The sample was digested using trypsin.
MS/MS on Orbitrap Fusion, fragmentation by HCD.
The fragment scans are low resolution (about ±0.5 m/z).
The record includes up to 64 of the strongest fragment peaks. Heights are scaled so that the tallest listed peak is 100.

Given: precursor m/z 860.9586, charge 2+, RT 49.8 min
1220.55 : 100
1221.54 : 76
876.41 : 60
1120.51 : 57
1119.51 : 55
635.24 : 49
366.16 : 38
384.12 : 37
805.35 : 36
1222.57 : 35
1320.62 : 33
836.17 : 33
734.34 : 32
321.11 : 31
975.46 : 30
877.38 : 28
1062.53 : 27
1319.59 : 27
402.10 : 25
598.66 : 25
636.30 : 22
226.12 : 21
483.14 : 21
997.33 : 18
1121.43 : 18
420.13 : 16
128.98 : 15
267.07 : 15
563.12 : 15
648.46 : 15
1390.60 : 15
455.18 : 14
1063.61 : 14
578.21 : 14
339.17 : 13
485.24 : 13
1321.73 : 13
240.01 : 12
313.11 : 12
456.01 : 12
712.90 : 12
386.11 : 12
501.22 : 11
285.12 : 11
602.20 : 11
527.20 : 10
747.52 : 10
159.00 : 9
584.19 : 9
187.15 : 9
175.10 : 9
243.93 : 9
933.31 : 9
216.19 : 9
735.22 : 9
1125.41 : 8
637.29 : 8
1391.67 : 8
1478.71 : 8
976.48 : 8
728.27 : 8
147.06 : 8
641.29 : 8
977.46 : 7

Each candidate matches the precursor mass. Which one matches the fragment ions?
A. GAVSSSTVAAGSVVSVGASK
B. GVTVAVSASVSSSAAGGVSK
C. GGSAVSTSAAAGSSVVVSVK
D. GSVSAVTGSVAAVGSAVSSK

Pick D, GSVSAVTGSVAAVGSAVSSK. Count of matched b and y ions: 6 for A, 2 for B, 1 for C and 18 for D.

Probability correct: 0.99
Marked peaks: 128.98 [y1-18], 147.06 [y1], 216.19 [a3 or y2-18], 226.12 [b3-18], 243.93 [b3], 313.11 [b4-18], 321.11 [y3], 384.12 [b5-18], 402.10 [b5], 420.13 [y4], 483.14 [b6-18], 501.22 [b6], 578.21 [y6], 584.19 [b7-18], 602.20 [b7], 635.24 [y7], 636.30 [y7 isotope], 641.29 [b8-18], 728.27 [b9-18], 734.34 [y8], 735.22 [y8 isotope], 805.35 [y9], 876.41 [y10], 877.38 [y10 isotope], 975.46 [y11], 976.48 [y11 isotope], 1062.53 [y12], 1063.61 [y12 isotope], 1119.51 [y13], 1125.41 [b14-18], 1220.55 [y14], 1221.54 [y14 isotope], 1319.59 [y15], 1390.60 [y16], 1391.67 [y16 isotope]